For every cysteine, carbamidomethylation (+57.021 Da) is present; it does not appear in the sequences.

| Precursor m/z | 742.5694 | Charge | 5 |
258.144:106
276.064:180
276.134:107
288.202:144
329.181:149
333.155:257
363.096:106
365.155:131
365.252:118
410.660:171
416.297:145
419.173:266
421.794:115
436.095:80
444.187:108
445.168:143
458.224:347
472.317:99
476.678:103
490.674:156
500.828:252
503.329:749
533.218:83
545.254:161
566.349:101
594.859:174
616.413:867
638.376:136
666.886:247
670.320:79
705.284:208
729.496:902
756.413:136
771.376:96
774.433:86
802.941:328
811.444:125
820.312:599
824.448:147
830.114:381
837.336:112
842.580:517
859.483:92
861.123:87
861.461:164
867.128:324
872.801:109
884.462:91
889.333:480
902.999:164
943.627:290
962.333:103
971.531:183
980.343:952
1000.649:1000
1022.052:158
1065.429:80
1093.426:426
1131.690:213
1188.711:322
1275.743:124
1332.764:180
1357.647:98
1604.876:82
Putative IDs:
- KEAESCDCLQGFQLTHSLGGGTGSGMGTLLISKIR (fair, 80%)
- KEAESCDCLQGFQLTHSLGGGTGSGMGTLLLSKIR (speculative, 20%)
Annotated peaks (first sequence):
288.202	y2+
416.297	y3+
503.329	y4+
616.413	y5+
729.496	y6+
365.252	y6++
842.580	y7+
421.794	y7++
943.627	y8+
472.317	y8++
1000.649	y9+
500.828	y9++
1131.690	y10+
566.349	y10++
1188.711	y11+
594.859	y11++
1275.743	y12+
638.376	y12++
1332.764	y13+
666.886	y13++
774.433	y16++
1604.876	y17+
802.941	y17++
859.483	y18++
902.999	y19++
971.531	y20++
1022.052	y21++
830.114	y25+++
872.801	y26+++
258.144	b2+
329.181	b3+
458.224	b4+
545.254	b5+
705.284	b6+
820.312	b7+
410.660	b7++
980.343	b8+
490.674	b8++
1093.426	b9+
962.333	b8-H2O+
1065.429	a9+
276.064	int CD
276.134	int FQ
333.155	int QGF
363.096	int SCD
436.095	int CDC

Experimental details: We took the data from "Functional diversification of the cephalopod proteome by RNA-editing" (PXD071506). Species in the dataset: Homo sapiens and Doryteuthis pealeii. Protease used: trypsin. MS/MS on Orbitrap Exploris 480, fragmentation by HCD.